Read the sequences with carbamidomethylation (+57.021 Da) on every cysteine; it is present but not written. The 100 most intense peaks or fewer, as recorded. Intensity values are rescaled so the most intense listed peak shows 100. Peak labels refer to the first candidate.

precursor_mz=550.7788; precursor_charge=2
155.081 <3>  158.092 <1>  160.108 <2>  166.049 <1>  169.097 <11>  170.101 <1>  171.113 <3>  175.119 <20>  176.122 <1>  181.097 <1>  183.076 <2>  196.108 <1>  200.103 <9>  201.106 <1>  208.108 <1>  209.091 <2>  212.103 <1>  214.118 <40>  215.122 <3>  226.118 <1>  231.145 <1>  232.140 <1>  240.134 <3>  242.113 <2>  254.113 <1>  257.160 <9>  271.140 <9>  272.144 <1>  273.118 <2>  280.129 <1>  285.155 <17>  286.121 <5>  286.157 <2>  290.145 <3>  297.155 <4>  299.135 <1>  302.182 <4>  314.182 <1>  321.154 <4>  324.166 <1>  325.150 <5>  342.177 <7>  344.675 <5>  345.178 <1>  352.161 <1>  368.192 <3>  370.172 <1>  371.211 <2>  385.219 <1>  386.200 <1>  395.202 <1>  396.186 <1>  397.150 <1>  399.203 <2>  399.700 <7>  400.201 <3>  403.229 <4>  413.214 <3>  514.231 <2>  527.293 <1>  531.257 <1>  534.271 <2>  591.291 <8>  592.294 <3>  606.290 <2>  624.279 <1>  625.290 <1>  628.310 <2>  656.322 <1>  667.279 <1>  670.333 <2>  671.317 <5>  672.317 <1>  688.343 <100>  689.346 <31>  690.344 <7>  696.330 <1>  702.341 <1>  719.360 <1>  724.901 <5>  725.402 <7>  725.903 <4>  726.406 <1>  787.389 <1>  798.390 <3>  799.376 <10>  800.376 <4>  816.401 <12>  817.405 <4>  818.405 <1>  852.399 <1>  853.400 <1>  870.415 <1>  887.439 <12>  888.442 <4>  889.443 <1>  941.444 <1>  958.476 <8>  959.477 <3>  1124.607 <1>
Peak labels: 175.12 = y1 +R, 290.15 = y2 +D, 403.23 = y3 +I, 534.27 = y4 +M, 591.29 = y5 +G, 688.34 = y6 +P, 344.68 = y6(2+), 816.40 = y7 +Q, 887.44 = y8 +A, 958.48 = y9 +A, 214.12 = b3 +AAA, 285.16 = b4 +A, 413.21 = b5 +Q, 158.09 = y1-NH3, 273.12 = y2-NH3, 385.22 = y3-H2O, 386.20 = y3-NH3, 670.33 = y6-H2O, 671.32 = y6-NH3, 798.39 = y7-H2O, 799.38 = y7-NH3, 399.70 = y7-H2O(2+), 870.42 = y8-NH3, 941.44 = y9-NH3, 196.11 = b3-H2O, 395.20 = b5-H2O, 396.19 = b5-NH3, 257.16 = a4, 155.08 = internal PG, 200.10 = internal AQ, 226.12 = internal QP, 271.14 = internal AAQ, 286.12 = internal PGM, 297.16 = internal AQP, 342.18 = internal AAAQ, 368.19 = internal AAQP, 399.20 = internal PGMI, 514.23 = internal PGMID, 176.12 = y1+i, 201.11 = internal AQ+i, 215.12 = b3+i, 272.14 = internal AAQ+i, 286.16 = b4+i, 345.18 = y6(2+)+i, 400.20 = y7-H2O(2+)+i, 592.29 = y5+i, 672.32 = y6-NH3+i, 689.35 = y6+i, 690.34 = y6+2i, 800.38 = y7-NH3+i, 817.41 = y7+i, 818.41 = y7+2i, 888.44 = y8+i, 889.44 = y8+2i, 959.48 = y9+i
Assignment: AAAAQPGMIDR (99%)
Bond coverage: 9 of 10; Measured neutral mass: 1099.543 Da; Residues the ladder does not order: none

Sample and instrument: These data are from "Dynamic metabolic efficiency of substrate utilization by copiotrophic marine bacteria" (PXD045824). Organisms in this study: Alteromonas macleodii and Ruegeria pomeroyi DSS-3. For digestion, trypsin was used. Acquisition was done on Orbitrap Fusion.